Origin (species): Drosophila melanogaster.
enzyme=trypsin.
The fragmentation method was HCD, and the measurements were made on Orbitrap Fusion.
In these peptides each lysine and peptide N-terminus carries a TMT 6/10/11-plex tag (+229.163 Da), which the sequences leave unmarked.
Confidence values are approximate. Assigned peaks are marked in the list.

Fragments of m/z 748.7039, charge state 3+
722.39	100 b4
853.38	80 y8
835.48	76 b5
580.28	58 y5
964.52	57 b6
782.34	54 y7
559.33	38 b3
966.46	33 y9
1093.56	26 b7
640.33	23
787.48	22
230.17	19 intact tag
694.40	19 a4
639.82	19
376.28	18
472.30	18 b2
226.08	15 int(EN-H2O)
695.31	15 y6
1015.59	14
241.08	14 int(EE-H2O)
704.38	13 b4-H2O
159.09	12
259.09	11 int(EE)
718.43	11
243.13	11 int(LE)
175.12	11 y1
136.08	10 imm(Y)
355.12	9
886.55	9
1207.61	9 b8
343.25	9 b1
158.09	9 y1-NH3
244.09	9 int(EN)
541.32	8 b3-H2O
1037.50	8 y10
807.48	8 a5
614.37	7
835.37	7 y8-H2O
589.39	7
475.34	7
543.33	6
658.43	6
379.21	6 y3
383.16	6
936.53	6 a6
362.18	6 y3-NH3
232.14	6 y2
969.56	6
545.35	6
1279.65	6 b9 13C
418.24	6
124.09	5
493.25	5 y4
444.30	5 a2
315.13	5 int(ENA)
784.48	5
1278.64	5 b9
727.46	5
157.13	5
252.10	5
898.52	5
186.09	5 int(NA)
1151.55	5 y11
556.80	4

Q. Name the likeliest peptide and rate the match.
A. LESYLEENALASDSNFGR
Reliability: 0.99

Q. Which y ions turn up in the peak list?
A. y1, y2, y3, y4, y5, y6, y7, y8, y9, y10 and y11.

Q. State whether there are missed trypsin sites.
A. None.

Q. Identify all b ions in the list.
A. b1, b2, b3, b4, b5, b6, b7, b8 and b9.

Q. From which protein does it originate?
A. Tetratricopeptide repeat domain 7, isoform A (Ttc7, Q7KN74), residues 56 to 73.